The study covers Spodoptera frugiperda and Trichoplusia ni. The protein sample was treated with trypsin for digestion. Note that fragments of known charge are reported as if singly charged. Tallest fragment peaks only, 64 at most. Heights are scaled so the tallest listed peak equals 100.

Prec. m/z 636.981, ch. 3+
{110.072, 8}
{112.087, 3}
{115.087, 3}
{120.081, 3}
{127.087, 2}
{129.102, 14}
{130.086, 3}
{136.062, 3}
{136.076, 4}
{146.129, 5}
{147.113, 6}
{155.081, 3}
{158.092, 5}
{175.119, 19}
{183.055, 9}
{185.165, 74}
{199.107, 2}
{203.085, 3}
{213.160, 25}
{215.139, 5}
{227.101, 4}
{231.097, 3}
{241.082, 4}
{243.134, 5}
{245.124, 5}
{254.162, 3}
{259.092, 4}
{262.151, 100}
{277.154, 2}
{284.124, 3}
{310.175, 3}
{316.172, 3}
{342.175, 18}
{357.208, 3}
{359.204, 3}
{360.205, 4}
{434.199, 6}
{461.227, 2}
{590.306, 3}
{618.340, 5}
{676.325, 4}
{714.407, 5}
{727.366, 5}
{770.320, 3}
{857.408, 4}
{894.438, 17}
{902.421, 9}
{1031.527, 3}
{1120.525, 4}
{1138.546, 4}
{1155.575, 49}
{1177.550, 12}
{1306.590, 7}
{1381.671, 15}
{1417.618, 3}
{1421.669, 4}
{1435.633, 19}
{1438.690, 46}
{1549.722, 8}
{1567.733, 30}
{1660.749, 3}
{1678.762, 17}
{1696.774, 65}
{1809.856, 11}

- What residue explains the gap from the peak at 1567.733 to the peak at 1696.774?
  Gap 129.041: glutamate (E), residue mass 129.043.

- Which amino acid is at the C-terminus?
  Arginine, written R.

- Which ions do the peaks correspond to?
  [(175.119, "y1 +R"), (262.151, "y2 +S"), (434.199, "y4 +GD"), (676.325, "y6 +LE"), (902.421, "y8 +PE"), (1155.575, "y10 +PR"), (1381.671, "y12 +PE"), (1438.690, "y13 +G"), (1567.733, "y14 +E"), (1696.774, "y15 +E"), (1809.856, "y16 +I"), (213.160, "b2 +VI"), (158.092, "y1-17"), (245.124, "y2-17"), (1138.546, "y10-17"), (1421.669, "y13-17"), (1549.722, "y14-18"), (1678.762, "y15-18"), (185.165, "a2"), (127.087, "GP-28 internal"), (155.081, "GP internal"), (199.107, "PE-28 internal"), (215.139, "IE-28 internal"), (227.101, "PE internal"), (231.097, "EE-28 internal"), (241.082, "EE-18 internal"), (243.134, "IE internal"), (254.162, "PR internal"), (259.092, "EE internal"), (284.124, "EGP internal"), (112.087, "Imm-R-17")]

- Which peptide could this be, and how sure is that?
  1) VIEEGPEPRPELEGDSR: 99%

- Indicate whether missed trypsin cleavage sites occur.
  None present.

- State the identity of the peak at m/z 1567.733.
  mz=1567.733; ion=y14; description=the last 14 residues (EGPEPRPELEGDSR), charge 1+

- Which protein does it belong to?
  RNA helicase aquarius (LOC118275815, A0A9R0EUE9, Spodoptera frugiperda), residues 608 to 624 (shared; other genes: 1).